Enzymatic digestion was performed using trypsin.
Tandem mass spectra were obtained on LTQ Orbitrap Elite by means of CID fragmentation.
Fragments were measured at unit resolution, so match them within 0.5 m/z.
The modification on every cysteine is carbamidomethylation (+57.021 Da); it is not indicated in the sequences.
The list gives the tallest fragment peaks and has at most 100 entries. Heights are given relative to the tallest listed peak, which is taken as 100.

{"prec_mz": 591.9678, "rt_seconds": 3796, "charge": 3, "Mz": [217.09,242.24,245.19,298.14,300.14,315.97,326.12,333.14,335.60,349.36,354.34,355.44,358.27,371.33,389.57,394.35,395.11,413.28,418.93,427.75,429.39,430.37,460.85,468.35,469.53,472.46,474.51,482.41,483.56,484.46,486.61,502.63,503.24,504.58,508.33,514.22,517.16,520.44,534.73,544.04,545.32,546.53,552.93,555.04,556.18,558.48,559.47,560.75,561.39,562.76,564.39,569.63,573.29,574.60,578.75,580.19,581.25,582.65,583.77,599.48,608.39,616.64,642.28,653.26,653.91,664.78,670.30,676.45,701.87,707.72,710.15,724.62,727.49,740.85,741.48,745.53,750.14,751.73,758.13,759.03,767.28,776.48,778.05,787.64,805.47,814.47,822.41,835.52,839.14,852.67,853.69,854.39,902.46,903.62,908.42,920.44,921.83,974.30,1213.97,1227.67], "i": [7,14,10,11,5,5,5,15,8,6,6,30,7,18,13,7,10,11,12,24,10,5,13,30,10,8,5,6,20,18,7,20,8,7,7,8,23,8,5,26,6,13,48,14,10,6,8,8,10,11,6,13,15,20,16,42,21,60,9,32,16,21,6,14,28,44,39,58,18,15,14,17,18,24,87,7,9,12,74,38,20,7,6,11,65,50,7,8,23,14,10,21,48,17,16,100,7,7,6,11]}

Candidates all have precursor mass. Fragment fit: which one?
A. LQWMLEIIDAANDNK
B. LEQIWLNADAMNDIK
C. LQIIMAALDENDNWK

C, which is LQIIMAALDENDNWK. The number of matched b and y ions is 9 for A, 6 for B and 17 for C.

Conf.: 0.99
Fragment matches: 333.14 [y2], 676.45 [y5], 805.47 [y6], 920.44 [y7], 460.85 [y7^2], 517.16 [y8^2], 552.93 [y9^2], 653.91 [y11^2], 767.28 [y13^2], 242.24 [b2], 355.44 [b3], 468.35 [b4], 599.48 [b5], 670.30 [b6], 741.48 [b7], 371.33 [b7^2], 854.39 [b8], 427.75 [b8^2], 664.78 [b12^2], 814.47 [b14^2], 545.32 [y4-NH3], 508.33 [y8-H2O^2], 418.93 [b8-H2O^2], 469.53 [b4 isotope]